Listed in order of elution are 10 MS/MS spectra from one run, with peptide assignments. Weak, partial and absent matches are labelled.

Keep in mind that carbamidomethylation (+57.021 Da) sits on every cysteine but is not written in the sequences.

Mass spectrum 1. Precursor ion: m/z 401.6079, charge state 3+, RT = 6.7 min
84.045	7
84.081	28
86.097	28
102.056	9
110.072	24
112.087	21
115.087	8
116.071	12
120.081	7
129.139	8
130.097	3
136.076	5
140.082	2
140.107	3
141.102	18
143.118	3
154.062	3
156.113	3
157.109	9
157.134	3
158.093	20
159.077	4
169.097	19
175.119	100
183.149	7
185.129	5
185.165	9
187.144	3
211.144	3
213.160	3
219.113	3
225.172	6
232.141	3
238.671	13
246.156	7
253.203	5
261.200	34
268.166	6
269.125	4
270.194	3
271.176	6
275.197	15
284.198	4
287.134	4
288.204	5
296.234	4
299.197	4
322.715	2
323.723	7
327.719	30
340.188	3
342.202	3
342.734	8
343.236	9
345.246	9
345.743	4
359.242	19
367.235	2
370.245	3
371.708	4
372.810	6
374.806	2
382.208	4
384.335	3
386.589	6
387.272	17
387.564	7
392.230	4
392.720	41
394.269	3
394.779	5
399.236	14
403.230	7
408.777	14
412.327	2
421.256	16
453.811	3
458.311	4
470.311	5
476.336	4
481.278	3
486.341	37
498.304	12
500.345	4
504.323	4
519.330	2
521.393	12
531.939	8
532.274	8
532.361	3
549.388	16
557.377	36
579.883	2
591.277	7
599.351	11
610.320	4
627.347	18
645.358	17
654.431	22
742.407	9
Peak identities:
175.119 y1
288.204 y2
387.272 y3
486.341 y4
557.377 y5
654.431 y6
327.719 y6^2
157.134 b2^2
412.327 b3
549.388 b4
275.197 b4^2
323.723 b5^2
359.242 b6^2
408.777 b7^2
458.311 b8^2
157.109 y1-18
158.093 y1-17
270.194 y2-18
271.176 y2-17
370.245 y3-17
296.234 b2-17
532.361 b4-17
129.139 a1
384.335 a3
521.393 a4
141.102 int. PA-28
169.097 int. PA
185.165 int. VI-28
213.160 int. VI
268.166 int. PAV
367.235 int. PAVV
86.097 immonium L/I
110.072 immonium H
112.087 immonium R-17
ID: K[Dimethyl]K[Dimethyl]VHPAVVIR
Posterior probability: 80%
Could also be: [Dimethyl]-KK[Dimethyl]VHPAVVIR, 10%
The doubt is over which residue is modified.

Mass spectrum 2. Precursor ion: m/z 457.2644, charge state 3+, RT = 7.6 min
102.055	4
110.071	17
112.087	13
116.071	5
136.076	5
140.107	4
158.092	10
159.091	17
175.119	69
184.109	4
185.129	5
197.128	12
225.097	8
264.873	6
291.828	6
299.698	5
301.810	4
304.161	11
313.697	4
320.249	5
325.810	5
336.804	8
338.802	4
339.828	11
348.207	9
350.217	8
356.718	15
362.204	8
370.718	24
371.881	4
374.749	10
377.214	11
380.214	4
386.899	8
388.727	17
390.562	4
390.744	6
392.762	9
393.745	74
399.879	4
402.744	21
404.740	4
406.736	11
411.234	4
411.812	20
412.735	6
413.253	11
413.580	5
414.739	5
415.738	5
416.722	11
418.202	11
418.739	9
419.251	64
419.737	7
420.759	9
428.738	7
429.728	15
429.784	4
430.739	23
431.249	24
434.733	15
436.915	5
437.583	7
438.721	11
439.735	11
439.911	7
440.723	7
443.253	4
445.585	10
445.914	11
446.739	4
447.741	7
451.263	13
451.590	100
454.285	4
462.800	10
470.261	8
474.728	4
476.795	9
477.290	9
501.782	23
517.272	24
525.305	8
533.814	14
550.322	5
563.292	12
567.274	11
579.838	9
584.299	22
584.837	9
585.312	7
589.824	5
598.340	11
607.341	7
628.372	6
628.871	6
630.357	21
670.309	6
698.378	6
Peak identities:
175.119 y1
304.161 y2
418.202 y3
517.272 y4
630.357 y5
393.745 y6^2
451.263 y7^2
501.782 y8^2
386.899 y9^3
628.372 y10^2
419.251 y10^3
584.299 b5
370.718 b6^2
476.795 b8^2
533.814 b9^2
598.340 b10^2
158.092 y1-17
350.217 b3-18
567.274 b5-17
362.204 b6-17^2
525.305 b9-17^2
589.824 b10-17^2
184.109 a2
451.590 precursor-17^3
470.261 int. PK[Dimethyl]TD
102.055 immonium E
112.087 immonium R-17
628.871 y10^2 13C
ID: NPK[Dimethyl]TDK[Dimethyl]LVNER
Posterior probability: 90%

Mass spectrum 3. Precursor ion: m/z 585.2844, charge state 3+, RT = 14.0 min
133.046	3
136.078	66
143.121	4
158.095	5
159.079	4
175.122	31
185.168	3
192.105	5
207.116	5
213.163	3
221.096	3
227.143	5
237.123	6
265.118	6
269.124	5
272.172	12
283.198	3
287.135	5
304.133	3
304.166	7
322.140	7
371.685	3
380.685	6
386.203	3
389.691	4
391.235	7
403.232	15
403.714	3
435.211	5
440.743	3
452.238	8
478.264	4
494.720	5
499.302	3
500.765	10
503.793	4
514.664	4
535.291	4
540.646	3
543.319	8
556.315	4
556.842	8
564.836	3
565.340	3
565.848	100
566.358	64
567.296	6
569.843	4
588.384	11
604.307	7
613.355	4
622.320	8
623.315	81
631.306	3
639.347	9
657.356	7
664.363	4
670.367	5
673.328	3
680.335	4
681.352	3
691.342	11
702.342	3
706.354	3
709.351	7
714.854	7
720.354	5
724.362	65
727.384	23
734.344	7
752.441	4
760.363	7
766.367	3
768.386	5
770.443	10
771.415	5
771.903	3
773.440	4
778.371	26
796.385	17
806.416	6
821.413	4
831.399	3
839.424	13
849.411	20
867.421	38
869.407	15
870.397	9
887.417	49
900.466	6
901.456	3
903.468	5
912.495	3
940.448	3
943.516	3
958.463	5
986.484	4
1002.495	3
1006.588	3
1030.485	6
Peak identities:
175.122 y1
304.166 y2
403.232 y3
623.315 y5
724.362 y6
887.417 y7
958.463 y8
391.235 b3
478.264 b4
535.291 b5
622.320 b6
709.351 b7
796.385 b8
867.421 b9
1030.485 b10
158.095 y1-17
287.135 y2-17
386.203 y3-17
706.354 y6-18
869.407 y7-18
870.397 y7-17
435.211 y7-18^2
940.448 y8-18
604.307 b6-18
691.342 b7-18
778.371 b8-18
389.691 b8-18^2
849.411 b9-18
207.116 a2
768.386 a8
839.424 a9
1002.495 a10
237.123 int. YT-28
265.118 int. YT
322.140 int. SAY
136.078 immonium Y
ID: FSK[Dimethyl]SGSSSAYTGYVER
Posterior probability: 90%

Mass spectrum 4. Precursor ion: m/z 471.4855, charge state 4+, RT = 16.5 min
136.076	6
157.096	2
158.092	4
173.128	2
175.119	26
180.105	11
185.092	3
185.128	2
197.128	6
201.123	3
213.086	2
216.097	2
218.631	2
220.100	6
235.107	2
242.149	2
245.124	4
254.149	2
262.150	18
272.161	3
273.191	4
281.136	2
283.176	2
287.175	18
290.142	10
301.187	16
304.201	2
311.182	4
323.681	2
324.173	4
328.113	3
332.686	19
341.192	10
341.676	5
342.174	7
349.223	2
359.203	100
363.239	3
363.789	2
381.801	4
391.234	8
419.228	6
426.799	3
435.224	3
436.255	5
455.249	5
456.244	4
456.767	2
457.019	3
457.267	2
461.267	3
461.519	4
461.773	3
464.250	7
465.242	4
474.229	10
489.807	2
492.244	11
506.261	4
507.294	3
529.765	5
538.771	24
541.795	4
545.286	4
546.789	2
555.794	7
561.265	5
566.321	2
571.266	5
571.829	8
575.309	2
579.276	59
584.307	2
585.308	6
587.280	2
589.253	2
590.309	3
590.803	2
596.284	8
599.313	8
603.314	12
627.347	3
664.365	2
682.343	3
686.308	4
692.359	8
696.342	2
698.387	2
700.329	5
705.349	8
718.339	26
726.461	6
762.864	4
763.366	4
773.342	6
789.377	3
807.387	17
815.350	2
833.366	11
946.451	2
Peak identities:
175.119 y1
262.150 y2
359.203 y3
180.105 y3^2
474.229 y4
589.253 y5
686.308 y6
773.342 y7
465.242 y8^2
538.771 y9^2
596.284 y10^2
301.187 b3
464.250 b4
579.276 b5
290.142 b5^2
692.359 b6
807.387 b7
555.794 b9^2
599.313 b10^2
705.349 b12^2
762.864 b13^2
158.092 y1-17
245.124 y2-17
341.192 y3-18
342.174 y3-17
529.765 y9-18^2
587.280 y10-18^2
283.176 b3-18
561.265 b5-18
281.136 b5-18^2
789.377 b7-18
546.789 b9-18^2
590.309 b10-18^2
696.342 b12-18^2
273.191 a3
436.255 a4
664.365 a6
157.096 int. SP-28
185.092 int. SP
213.086 int. PD
304.201 int. FK[Dimethyl]
328.113 int. PDD
391.234 int. FK[Dimethyl]S
419.228 int. DFK[Dimethyl]
435.224 int. K[Dimethyl]YD
456.244 int. K[Dimethyl]SPD
492.244 int. GK[Dimethyl]YD
506.261 int. DFK[Dimethyl]S
136.076 immonium Y
763.366 b13^2 13C
ID: SGK[Dimethyl]YDLDFK[Dimethyl]SPDDPSR
Posterior probability: 85%
Could also be: another sequence or form, 15%

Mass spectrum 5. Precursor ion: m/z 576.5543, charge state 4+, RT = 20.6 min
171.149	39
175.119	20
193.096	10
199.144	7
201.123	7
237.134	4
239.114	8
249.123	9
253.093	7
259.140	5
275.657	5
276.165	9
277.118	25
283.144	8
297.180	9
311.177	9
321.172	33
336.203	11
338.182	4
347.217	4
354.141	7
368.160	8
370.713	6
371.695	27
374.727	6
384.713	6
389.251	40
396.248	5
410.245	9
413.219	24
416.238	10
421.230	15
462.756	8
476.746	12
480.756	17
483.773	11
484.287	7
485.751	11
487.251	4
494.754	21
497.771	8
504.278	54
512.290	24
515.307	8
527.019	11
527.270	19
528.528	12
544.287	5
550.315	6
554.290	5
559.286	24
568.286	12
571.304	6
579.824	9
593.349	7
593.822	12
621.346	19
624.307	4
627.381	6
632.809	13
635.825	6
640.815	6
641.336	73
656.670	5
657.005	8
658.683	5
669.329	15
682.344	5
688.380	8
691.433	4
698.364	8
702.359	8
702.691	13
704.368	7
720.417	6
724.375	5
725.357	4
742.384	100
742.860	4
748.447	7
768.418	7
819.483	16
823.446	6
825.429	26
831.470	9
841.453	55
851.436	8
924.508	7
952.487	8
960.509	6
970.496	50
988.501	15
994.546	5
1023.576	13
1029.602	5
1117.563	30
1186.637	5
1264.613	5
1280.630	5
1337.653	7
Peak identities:
175.119 y1
276.165 y2
389.251 y3
504.278 y4
641.336 y5
321.172 y5^2
742.384 y6
371.695 y6^2
841.453 y7
421.230 y7^2
970.496 y8
485.751 y8^2
1117.563 y9
559.286 y9^2
1280.630 y10
640.815 y10^2
1337.653 y11
669.329 y11^2
742.860 y12^2
656.670 y18^3
702.359 y19^3
527.019 y19^4
199.144 b2
336.203 b3
748.447 b8
374.727 b8^2
819.483 b9
410.245 b9^2
1023.576 b11
512.290 b11^2
1186.637 b12
593.822 b12^2
259.140 y2-17
487.251 y4-17
624.307 y5-17
724.375 y6-18
725.357 y6-17
823.446 y7-18
952.487 y8-18
476.746 y8-18^2
171.149 a2
201.123 int. VT
237.134 int. VH
239.114 int. TH
249.123 int. FE-28
253.093 int. HD
277.118 int. FE
338.182 int. VTH
354.141 int. THD
368.160 int. FGY
527.270 y19^4 13C
657.005 y18^3 13C
702.691 y19^3 13C
ID: VVHAK[Dimethyl]GAGAFGYFEVTHDITR
Posterior probability: 85%
Could also be: another sequence or form, 15%

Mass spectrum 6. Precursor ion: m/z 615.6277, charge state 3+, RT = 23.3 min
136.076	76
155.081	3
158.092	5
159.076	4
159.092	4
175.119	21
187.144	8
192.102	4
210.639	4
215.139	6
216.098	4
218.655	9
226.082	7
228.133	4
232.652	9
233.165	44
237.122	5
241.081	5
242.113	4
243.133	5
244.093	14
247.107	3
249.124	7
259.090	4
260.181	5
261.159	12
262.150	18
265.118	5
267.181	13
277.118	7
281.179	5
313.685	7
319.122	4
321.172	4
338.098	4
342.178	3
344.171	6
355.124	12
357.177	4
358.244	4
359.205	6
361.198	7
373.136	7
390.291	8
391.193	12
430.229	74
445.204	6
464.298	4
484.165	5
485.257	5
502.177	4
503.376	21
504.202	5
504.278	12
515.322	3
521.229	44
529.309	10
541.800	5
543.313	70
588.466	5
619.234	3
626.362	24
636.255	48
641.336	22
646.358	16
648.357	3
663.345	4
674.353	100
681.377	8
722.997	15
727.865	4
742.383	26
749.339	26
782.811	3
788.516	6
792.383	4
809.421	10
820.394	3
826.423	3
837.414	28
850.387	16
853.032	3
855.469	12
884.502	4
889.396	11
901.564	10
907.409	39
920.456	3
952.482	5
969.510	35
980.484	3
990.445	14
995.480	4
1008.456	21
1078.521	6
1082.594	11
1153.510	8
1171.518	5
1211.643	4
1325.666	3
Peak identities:
175.119 y1
361.198 y2
521.229 y3
636.255 y4
749.339 y5
850.387 y6
907.409 y7
1008.456 y8
1171.518 y9
430.229 b4
543.313 b5
674.353 b6
837.414 b7
995.480 b9
158.092 y1-17
344.171 y2-17
504.202 y3-17
619.234 y4-17
889.396 y7-18
445.204 y7-18^2
990.445 y8-18
1153.510 y9-18
820.394 b7-17
920.456 b8-18
1078.521 b10-18
646.358 a6
809.421 a7
159.076 int. GT
187.144 int. TL-28
215.139 int. TL
237.122 int. YT-28
247.107 int. YT-18
265.118 int. YT
136.076 immonium Y
159.092 immonium W
ID: K[Dimethyl]GTDIMYTGTLDCWR
Posterior probability: 85%
Could also be: another sequence or form, 15%

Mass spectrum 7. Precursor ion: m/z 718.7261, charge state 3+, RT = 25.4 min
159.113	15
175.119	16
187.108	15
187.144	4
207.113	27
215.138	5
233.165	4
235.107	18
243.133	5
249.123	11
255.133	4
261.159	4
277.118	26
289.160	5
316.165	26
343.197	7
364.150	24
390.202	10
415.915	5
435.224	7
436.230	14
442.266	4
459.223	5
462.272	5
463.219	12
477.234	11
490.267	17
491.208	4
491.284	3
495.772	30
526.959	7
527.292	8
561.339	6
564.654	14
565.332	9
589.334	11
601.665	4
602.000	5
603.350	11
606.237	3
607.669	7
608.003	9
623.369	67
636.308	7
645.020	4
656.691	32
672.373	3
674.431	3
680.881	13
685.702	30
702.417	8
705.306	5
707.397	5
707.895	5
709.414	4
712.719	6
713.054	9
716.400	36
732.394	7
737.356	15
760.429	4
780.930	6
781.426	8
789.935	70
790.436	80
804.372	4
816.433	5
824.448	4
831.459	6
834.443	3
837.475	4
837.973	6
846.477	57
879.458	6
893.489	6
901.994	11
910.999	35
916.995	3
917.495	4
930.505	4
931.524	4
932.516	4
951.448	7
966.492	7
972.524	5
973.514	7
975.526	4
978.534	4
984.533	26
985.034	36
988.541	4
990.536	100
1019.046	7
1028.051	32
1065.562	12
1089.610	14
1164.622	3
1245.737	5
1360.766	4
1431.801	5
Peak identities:
175.119 y1
436.230 y3
636.308 y5
737.356 y6
893.489 y7
990.536 y8
495.772 y8^2
1089.610 y9
1245.737 y10
623.369 y10^2
1360.766 y11
680.881 y11^2
1431.801 y12
716.400 y12^2
789.935 y13^2
846.477 y14^2
910.999 y15^2
607.669 y15^3
984.533 y16^2
656.691 y16^3
1028.051 y17^2
685.702 y17^3
187.108 b2
463.219 b4
1065.562 b9
1164.622 b10
709.414 b12^2
916.995 b16^2
972.524 y8-18
973.514 y8-17
672.373 y11-17^2
707.397 y12-18^2
780.930 y13-18^2
781.426 y13-17^2
837.475 y14-18^2
901.994 y15-18^2
975.526 y16-18^2
1019.046 y17-18^2
316.165 b3-18
159.113 a2
435.224 a4
712.719 precursor-18^3
713.054 precursor-17^3
207.113 int. SF-28
215.138 int. EL-28
233.165 int. LF-28
235.107 int. SF
243.133 int. EL
249.123 int. FE-28
261.159 int. LF
277.118 int. FE
343.197 int. ADK[Dimethyl]
364.150 int. SFE
390.202 int. FEL
442.266 int. ADK[Dimethyl]V
477.234 int. SFEL
490.267 int. FADK[Dimethyl]
608.003 y15^3 13C
707.895 y12-18^2 13C
790.436 y13^2 13C
837.973 y14-18^2 13C
917.495 b16^2 13C
985.034 y16^2 13C
ID: VSFELFADK[Dimethyl]VPK[Dimethyl]TAENFR
Posterior probability: 90%

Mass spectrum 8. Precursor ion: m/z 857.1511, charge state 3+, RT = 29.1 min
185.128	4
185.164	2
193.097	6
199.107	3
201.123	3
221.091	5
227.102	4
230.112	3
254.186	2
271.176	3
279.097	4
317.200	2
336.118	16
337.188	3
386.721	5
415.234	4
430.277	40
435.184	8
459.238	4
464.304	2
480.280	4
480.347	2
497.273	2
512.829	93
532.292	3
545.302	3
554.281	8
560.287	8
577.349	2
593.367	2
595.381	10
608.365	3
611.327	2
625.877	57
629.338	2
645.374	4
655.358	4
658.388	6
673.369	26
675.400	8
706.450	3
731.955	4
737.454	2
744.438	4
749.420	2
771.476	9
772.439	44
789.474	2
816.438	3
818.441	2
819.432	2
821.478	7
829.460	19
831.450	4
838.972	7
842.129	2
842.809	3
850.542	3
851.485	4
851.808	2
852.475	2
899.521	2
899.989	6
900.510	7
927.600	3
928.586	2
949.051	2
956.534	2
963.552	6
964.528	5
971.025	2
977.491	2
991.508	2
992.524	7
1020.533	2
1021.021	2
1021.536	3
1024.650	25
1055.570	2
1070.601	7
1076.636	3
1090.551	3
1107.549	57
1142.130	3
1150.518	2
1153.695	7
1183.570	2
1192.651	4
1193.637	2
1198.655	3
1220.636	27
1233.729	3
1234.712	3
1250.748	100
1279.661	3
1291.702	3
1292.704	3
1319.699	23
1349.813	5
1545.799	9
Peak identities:
430.277 y4
545.302 y5
658.388 y6
771.476 y7
927.600 y8
464.304 y8^2
1024.650 y9
512.829 y9^2
1153.695 y10
577.349 y10^2
1250.748 y11
625.877 y11^2
1349.813 y12
731.955 y13^2
789.474 y14^2
949.051 y17^2
459.238 b4
560.287 b5
673.369 b6
337.188 b6^2
772.439 b7
386.721 b7^2
829.460 b8
415.234 b8^2
992.524 b9
1107.549 b10
554.281 b10^2
1220.636 b11
1319.699 b12
1545.799 b14
899.989 b16^2
956.534 b17^2
1070.601 b19^2
271.176 y2-17
1233.729 y11-17
1198.655 y22-17^2
655.358 b6-18
317.200 a3
532.292 a5
645.374 a6
744.438 a7
964.528 a9
1291.702 a12
851.485 precursor-17^3
185.128 int. AL
193.097 int. GY-28
199.107 int. PE-28
221.091 int. GY
227.102 int. PE
254.186 int. PK[Dimethyl]
279.097 int. YD
336.118 int. GYD
435.184 int. VGYD
480.280 int. PEPK[Dimethyl]
593.367 int. PEPK[Dimethyl]I
595.381 int. PK[Dimethyl]IID
706.450 int. PEPK[Dimethyl]II
1292.704 a12 13C
ID: K[Dimethyl]GMNTLVGYDLVPEPK[Dimethyl]IIDAALR
Posterior probability: 80%
Could also be: another sequence or form, 20%

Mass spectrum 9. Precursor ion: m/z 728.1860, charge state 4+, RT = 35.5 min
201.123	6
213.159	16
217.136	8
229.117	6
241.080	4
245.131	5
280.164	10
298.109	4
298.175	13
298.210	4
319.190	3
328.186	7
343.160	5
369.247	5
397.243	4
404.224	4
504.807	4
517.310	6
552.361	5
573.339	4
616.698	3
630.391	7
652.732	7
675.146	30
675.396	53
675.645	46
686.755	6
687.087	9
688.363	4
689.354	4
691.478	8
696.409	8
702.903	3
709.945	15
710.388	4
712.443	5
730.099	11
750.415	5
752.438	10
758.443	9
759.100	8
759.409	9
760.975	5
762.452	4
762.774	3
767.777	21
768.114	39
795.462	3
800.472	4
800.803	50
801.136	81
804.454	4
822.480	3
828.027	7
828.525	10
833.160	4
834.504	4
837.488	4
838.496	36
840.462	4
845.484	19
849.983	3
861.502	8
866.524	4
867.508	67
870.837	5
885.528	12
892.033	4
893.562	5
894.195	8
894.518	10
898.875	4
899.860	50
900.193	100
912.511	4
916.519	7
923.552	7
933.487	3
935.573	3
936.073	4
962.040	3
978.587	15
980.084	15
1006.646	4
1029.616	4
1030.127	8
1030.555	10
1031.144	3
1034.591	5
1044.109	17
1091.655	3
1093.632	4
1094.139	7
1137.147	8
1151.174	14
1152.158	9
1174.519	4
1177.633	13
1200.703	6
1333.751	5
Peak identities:
404.224 y3
517.310 y4
630.391 y5
758.443 y6
845.484 y7
916.519 y8
1030.555 y9
1177.633 y10
1333.751 y11
702.903 y12^2
752.438 y13^2
923.552 y16^2
980.084 y17^2
1029.616 y18^2
686.755 y18^3
1094.139 y19^2
1151.174 y20^2
767.777 y20^3
1200.703 y21^2
800.803 y21^3
838.496 y22^3
867.508 y23^3
899.860 y24^3
675.146 y24^4
213.159 b2
397.243 b4
369.247 a4
280.164 int. LPS-18
298.175 int. LPS
343.160 int. VNE
675.396 y24^4 13C
675.645 y24^4 13C2
687.087 y18^3 13C
768.114 y20^3 13C
801.136 y21^3 13C
900.193 y24^3 13C
ID: VLPSIVNEVLK[Dimethyl]SVVAK[Dimethyl]FNASQLITQR
Posterior probability: 85%
Could also be: another sequence or form, 15%

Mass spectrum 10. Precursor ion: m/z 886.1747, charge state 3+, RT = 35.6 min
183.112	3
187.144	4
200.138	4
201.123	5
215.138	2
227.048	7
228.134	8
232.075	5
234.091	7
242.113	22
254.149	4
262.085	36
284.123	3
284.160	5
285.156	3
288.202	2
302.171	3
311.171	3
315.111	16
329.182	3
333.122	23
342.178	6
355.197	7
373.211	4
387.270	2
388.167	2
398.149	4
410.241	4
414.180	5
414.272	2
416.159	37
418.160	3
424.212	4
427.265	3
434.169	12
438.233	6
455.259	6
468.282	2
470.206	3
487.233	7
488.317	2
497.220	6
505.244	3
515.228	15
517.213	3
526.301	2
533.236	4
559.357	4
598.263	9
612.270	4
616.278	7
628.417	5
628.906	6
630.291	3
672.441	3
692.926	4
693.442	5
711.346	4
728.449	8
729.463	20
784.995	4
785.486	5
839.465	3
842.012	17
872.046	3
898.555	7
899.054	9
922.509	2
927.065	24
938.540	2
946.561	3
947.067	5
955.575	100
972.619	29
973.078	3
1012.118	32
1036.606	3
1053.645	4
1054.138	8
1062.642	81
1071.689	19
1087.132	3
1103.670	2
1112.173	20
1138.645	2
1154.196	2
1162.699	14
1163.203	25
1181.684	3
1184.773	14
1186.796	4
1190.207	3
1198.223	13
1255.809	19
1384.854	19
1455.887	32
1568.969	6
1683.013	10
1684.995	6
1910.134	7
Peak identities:
288.202 y2
387.270 y3
488.317 y4
559.357 y5
672.441 y6
729.463 y7
972.619 y9
1071.689 y10
1184.773 y11
1255.809 y12
1384.854 y13
692.926 y13^2
1455.887 y14
728.449 y14^2
1568.969 y15
784.995 y15^2
1683.013 y16
842.012 y16^2
898.555 y17^2
927.065 y18^2
1910.134 y19
955.575 y19^2
1012.118 y20^2
1062.642 y21^2
1112.173 y22^2
1162.699 y23^2
1198.223 y24^2
262.085 b2
333.122 b3
434.169 b4
533.236 b5
946.561 y19-18^2
947.067 y19-17^2
1053.645 y21-18^2
1054.138 y21-17^2
1103.670 y22-17^2
1154.196 y23-17^2
315.111 b3-18
416.159 b4-18
515.228 b5-18
616.278 b6-18
234.091 a2
505.244 a5
183.112 int. TV-18
187.144 int. TI-28
200.138 int. IN-28
201.123 int. TV
215.138 int. TI
228.134 int. IN
232.075 int. CA
284.160 int. TVT-18
285.156 int. GIN
302.171 int. TVT
329.182 int. TIGG
342.178 int. GGIN
373.211 int. ATVT
414.272 int. SK[Dimethyl]GL
899.054 y17^2 13C
1163.203 y23^2 13C
ID: TCATVTIGGINIAEALVSK[Dimethyl]GLATVIR
Posterior probability: 90%

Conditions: Species: Mus musculus. The proteins had been digested by trypsin. Instrument: Q Exactive.